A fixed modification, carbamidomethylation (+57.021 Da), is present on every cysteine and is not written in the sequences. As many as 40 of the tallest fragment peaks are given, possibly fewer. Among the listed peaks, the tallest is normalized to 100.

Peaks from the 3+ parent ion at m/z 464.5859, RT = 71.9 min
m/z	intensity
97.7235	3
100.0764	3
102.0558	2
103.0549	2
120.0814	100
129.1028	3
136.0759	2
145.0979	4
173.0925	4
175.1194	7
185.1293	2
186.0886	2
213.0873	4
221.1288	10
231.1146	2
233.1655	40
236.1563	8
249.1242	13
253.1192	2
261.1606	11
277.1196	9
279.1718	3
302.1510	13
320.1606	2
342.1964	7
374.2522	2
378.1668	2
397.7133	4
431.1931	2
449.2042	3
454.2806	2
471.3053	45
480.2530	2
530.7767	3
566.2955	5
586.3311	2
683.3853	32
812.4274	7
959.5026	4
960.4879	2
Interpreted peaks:
- y(1), 175.1194
- y(3), 374.2522
- y(4), 471.3053
- y(4)++, 236.1563
- y(5), 586.3311
- y(6), 683.3853
- y(6)++, 342.1964
- y(7), 812.4274
- y(8), 959.5026
- y(8)++, 480.2530
- y(9)++, 530.7767
- y(10)++, 566.2955
- b(2), 261.1606
- y(4)-NH3, 454.2806
- y(7)-H2O++, 397.7133
- a(2), 233.1655
- AT-CO internal, 145.0979
- AT internal, 173.0925
- LA internal, 185.1293
- PD internal, 213.0873
- TF-CO internal, 221.1288
- TF-H2O internal, 231.1146
- TF internal, 249.1242
- FE internal, 277.1196
- ATF-H2O internal, 302.1510
- ATF internal, 320.1606
- TFE internal, 378.1668
- ATFE internal, 449.2042
- imm E, 102.0558
- imm F, 120.0814
Sequence: FLATFEPDPAKR
Confidence: firm, 99%
Modifications: none | Formula: C65H98N16O18 | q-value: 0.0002 | Neutral mass: 1390.736 Da | Residues the ladder does not order: F1-L2, A10-K11

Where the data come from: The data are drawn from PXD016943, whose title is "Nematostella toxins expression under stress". Sample origin: Nematostella vectensis. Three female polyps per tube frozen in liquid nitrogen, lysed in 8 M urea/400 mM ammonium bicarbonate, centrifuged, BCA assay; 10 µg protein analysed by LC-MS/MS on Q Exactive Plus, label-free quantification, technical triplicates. Sample conditions: material: whole polyps (3 females pooled); strain: North Carolina population; treatment: control (20 °C, normal conditions). The digest was prepared with trypsin. The fragmentation method was HCD.